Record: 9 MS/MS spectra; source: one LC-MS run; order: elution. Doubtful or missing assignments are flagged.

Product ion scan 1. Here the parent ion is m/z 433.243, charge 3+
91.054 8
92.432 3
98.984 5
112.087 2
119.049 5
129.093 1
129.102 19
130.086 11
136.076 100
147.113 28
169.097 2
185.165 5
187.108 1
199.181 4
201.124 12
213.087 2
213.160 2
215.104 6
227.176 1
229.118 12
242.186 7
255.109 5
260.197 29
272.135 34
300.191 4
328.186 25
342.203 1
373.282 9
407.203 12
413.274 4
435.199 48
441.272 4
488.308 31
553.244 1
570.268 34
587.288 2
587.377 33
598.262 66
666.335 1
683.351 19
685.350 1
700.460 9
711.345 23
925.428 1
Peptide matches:
* RDYYLVDILK	99%
Modified residues: none | Monoisotopic mass: 1296.7078 Da
Fragment ions:
* 136.076 = immonium Y
* 598.262 = b4
* 435.199 = b3
* 272.135 = b2
* 570.268 = a4
* 587.377 = y5
* 488.308 = y4
* 260.197 = y2
* 147.113 = y1
* 328.186 = LVD internal
* 711.345 = b5
* 683.351 = a5
* 129.102 = y1-H2O
* 201.124 = DI-CO internal
* 407.203 = a3
* 229.118 = DI internal
* 130.086 = y1-NH3
* 373.282 = y3
* 700.460 = y6
* 242.186 = y2-H2O
* 215.104 = VD internal
* 255.109 = b2-NH3
* 185.165 = LV-CO internal
* 441.272 = LVDI internal
* 199.181 = IL-CO internal
* 112.087 = immonium R-NH3
* 213.160 = LV internal
* 187.108 = VD-CO internal
* 227.176 = IL internal
* 342.203 = DIL internal

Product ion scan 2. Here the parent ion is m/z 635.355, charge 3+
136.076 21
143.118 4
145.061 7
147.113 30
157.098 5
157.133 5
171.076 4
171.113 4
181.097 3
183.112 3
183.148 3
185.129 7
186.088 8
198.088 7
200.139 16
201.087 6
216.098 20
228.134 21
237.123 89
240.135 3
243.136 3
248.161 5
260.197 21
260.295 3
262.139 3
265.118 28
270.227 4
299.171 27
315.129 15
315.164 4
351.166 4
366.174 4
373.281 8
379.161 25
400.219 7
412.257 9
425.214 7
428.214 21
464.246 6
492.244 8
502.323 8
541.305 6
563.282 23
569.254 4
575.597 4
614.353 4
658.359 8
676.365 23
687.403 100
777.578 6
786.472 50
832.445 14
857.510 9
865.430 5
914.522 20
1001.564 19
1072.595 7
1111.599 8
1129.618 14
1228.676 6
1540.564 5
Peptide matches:
* TYNIAIVGASGAVGQELIK	99%
Modified residues: none | Monoisotopic mass: 1903.0415 Da | Protein's organism: Helicobacter pylori
Fragment ions:
* 687.403 = y6
* 237.123 = a2
* 786.472 = y7
* 147.113 = y1
* 265.118 = b2
* 299.171 = NIA internal
* 379.161 = b3
* 563.282 = b5
* 676.365 = b6
* 428.214 = GQEL internal
* 136.076 = immonium Y
* 228.134 = NI internal
* 260.197 = y2
* 914.522 = y9
* 216.098 = GAS internal
* 1001.564 = y10
* 200.139 = NI-CO internal
* 315.129 = GQE internal
* 1129.618 = y12
* 412.257 = NIAI internal
* 857.510 = y8
* 373.281 = y3
* 1111.599 = y12-H2O
* 492.244 = b4
* 502.323 = y4
* 186.088 = GQ internal
* 658.359 = b6-H2O
* 145.061 = SG internal
* 1072.595 = y11
* 185.129 = IA internal
* 198.088 = GAS-H2O internal
* 1228.676 = y13
* 464.246 = a4
* 157.133 = IA-CO internal
* 157.098 = VG internal
* 315.164 = VGAS internal
* 143.118 = AV-CO internal
* 351.166 = a3
* 171.113 = AV internal
* 243.136 = EL internal

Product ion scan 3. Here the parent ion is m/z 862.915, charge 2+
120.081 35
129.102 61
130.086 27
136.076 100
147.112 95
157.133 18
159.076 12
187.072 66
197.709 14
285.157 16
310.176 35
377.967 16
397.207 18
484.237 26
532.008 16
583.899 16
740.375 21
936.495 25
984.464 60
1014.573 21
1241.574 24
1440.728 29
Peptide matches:
* DAVNEALRDWASSYK	90%
Modified residues: none | Monoisotopic mass: 1723.8166 Da | Protein's organism: Helicobacter pylori
Fragment ions:
* 136.076 = immonium Y
* 147.112 = y1
* 187.072 = b2
* 129.102 = y1-H2O
* 984.464 = b9
* 310.176 = y2
* 130.086 = y1-NH3
* 484.237 = y4
* 1241.574 = b11
* 397.207 = y3
* 285.157 = AVN internal
* 159.076 = a2

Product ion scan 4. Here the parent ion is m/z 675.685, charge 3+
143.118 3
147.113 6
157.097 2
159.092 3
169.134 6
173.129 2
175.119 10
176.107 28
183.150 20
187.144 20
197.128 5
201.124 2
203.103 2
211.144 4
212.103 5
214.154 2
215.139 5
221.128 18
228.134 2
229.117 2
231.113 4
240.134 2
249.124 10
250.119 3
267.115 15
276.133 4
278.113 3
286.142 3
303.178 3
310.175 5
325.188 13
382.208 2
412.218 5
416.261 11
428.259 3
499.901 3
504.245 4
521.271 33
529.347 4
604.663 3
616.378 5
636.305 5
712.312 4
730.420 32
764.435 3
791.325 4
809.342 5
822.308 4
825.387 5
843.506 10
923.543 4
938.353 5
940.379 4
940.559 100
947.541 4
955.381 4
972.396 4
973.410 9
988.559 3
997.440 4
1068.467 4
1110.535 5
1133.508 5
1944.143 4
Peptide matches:
* TTTNNYNYLPLNSILQR	99%
Modified residues: none | Monoisotopic mass: 2024.0327 Da
Fragment ions:
* 940.559 = y8
* 730.420 = y6
* 325.188 = PLN internal
* 416.261 = y3
* 175.119 = y1
* 843.506 = y7
* 412.218 = PLNS internal
* 616.378 = y5
* 809.342 = b7
* 923.543 = y8-NH3
* 791.325 = b7-H2O
* 972.396 = b8
* 529.347 = y4
* 1068.467 = b9-NH3
* 955.381 = b8-NH3
* 286.142 = b3-H2O
* 303.178 = y2
* 203.103 = b2

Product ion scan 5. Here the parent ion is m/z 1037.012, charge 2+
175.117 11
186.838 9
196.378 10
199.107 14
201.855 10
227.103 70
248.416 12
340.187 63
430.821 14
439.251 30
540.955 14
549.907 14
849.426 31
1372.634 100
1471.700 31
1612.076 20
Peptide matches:
* VYPELVTC[+57.0215]VYSGTAMLNR	60%
* something unlisted	40%
Fragment ions:
* 1372.634 = y12
* 340.187 = PEL internal
* 1471.700 = y13
* 849.426 = y8
* 439.251 = PELV internal
* 175.117 = y1

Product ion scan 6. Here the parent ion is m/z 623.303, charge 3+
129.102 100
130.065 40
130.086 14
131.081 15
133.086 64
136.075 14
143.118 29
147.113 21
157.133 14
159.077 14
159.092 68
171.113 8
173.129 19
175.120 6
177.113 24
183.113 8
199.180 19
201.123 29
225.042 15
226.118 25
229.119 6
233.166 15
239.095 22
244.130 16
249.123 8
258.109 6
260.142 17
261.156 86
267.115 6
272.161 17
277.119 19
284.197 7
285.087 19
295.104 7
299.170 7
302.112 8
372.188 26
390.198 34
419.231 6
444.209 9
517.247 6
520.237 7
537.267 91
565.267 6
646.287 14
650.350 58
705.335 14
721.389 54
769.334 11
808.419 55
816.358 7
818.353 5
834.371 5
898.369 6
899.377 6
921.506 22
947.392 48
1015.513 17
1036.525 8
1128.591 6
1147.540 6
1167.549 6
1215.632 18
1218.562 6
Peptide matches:
* MKEQEWDLSALFENK	99%
Modified residues: none | Monoisotopic mass: 1866.8822 Da
Fragment ions:
* 129.102 = y1-H2O
* 537.267 = y4
* 261.156 = y2
* 159.092 = immonium W
* 650.350 = y5
* 808.419 = y7
* 721.389 = y6
* 947.392 = b7
* 390.198 = y3
* 201.123 = LS internal
* 372.188 = y3-H2O
* 921.506 = y8
* 147.113 = y1
* 173.129 = LS-CO internal
* 277.119 = FE internal
* 272.161 = LSA internal
* 260.142 = b2
* 244.130 = y2-NH3
* 131.081 = y2++
* 130.086 = y1-NH3
* 159.077 = SA internal
* 646.287 = b5
* 302.112 = WD internal
* 1036.525 = y9
* 183.113 = LS-H2O internal
* 249.123 = FE-CO internal
* 520.237 = y4-NH3
* 419.231 = SALF internal
* 229.119 = DL internal
* 517.247 = b4
* 258.109 = EQ internal

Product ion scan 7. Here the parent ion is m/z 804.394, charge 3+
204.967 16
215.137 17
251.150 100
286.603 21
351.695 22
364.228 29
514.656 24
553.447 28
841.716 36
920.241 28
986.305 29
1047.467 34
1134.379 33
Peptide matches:
* LHIPIAGIVENMGSFVC[+57.0215]EHC[+57.0215]K	60%
* something unlisted	40%
Fragment ions:
* 251.150 = b2
* 364.228 = b3

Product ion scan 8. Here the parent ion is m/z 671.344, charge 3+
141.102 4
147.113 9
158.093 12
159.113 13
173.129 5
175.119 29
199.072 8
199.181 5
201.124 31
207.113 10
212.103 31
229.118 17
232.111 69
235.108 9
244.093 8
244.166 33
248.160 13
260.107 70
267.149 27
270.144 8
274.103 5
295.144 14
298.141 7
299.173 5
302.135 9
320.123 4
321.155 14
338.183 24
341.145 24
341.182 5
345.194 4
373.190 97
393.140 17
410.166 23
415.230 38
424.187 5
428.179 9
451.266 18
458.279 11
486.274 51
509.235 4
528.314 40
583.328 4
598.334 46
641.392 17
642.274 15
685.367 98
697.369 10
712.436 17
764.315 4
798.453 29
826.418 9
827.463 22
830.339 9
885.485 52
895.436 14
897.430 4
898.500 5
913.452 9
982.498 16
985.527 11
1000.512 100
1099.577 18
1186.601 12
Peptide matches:
* C[+57.0215]VLLPNESVDSLSFLYR	99%
Modified residues: carbamidomethylation on C1 | Monoisotopic mass: 2011.0085 Da
Fragment ions:
* 1000.512 = y8
* 685.367 = y5
* 373.190 = b3
* 260.107 = b2
* 232.111 = a2
* 885.485 = y7
* 486.274 = b4
* 598.334 = y4
* 212.103 = PN internal
* 201.124 = SL internal
* 798.453 = y6
* 175.119 = y1
* 341.145 = PNE internal
* 338.183 = y2
* 451.266 = y3
* 1099.577 = y9
* 982.498 = y8-H2O
* 642.274 = PNESVD internal
* 321.155 = y2-NH3
* 895.436 = b8-H2O
* 1186.601 = y10
* 158.093 = y1-NH3
* 458.279 = a4
* 697.369 = b6
* 207.113 = SF-CO internal
* 235.108 = SF internal
* 302.135 = SVD internal
* 826.418 = b7
* 913.452 = b8
* 428.179 = PNES internal
* 244.093 = NE internal
* 173.129 = SL-CO internal
* 345.194 = a3
* 583.328 = b5

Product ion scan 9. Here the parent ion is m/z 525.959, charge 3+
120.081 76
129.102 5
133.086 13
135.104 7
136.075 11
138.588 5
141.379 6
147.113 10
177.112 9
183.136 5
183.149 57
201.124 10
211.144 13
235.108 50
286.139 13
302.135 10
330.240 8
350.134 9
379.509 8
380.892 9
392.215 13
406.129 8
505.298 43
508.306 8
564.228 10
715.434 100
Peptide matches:
* DFSDVALIPIISSAK	90%
Modified residues: none | Monoisotopic mass: 1574.8556 Da
Fragment ions:
* 715.434 = y7
* 120.081 = immonium F
* 183.149 = IP-CO internal
* 235.108 = a2
* 505.298 = y5
* 286.139 = DVA internal
* 211.144 = IP internal
* 392.215 = y4
* 147.113 = y1
* 302.135 = SDV internal
* 201.124 = y2-NH3
* 564.228 = b5
* 350.134 = b3
* 129.102 = y1-H2O

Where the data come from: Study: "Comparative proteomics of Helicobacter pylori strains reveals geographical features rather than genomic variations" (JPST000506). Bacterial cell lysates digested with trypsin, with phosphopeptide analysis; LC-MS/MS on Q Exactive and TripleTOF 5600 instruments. Sample conditions: organism: Helicobacter pylori. Proteolysis was carried out with trypsin.